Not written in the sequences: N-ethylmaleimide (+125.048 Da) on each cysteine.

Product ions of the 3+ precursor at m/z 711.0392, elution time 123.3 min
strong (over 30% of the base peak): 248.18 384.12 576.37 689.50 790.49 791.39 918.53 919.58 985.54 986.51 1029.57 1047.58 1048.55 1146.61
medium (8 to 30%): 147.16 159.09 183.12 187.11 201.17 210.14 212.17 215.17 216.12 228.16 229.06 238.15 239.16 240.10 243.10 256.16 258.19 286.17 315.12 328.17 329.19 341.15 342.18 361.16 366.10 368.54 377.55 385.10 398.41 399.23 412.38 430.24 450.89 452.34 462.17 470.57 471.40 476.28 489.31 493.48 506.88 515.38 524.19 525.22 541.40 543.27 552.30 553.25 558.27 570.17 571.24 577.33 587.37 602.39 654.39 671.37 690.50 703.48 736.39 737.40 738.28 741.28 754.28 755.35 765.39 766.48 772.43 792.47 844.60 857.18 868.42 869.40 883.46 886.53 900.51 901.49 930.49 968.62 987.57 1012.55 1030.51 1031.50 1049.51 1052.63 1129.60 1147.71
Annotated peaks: 147.16 is y1 | 159.09 is imm. W | 228.16 is a2 | 238.15 is b2-H2O | 248.18 is y2 | 256.16 is b2 | 384.12 is b3 | 489.31 is y4 | 552.30 is b4-H2O | 553.25 is b4-NH3 | 576.37 is y5 | 577.33 is y5 M+1 | 671.37 is b5 or b11^2 | 689.50 is y6 | 690.50 is y6 M+1 | 790.49 is y7 | 791.39 is y7 M+1 | 868.42 is b7-H2O | 869.40 is b7-NH3 | 900.51 is y8-H2O | 901.49 is y8-NH3 | 918.53 is y8 | 985.54 is b8 | 986.51 is b8 M+1 | 1047.58 is y9 | 1048.55 is y9 M+1 | 1146.61 is y10 | 1147.71 is y10 M+1
Assignment: [Acetyl]-VNQWTTNVVEQTLSQLTK
How sure: low
Alternative assignments: none
Observed mass: 2130.096 Da

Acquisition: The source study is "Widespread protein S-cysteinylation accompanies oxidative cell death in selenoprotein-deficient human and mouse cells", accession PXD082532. The study's record names Homo sapiens and Mus musculus. Enzyme used for proteolysis: trypsin. Setup: Orbitrap Fusion Lumos, HCD. Fragment tolerance: 0.5 m/z.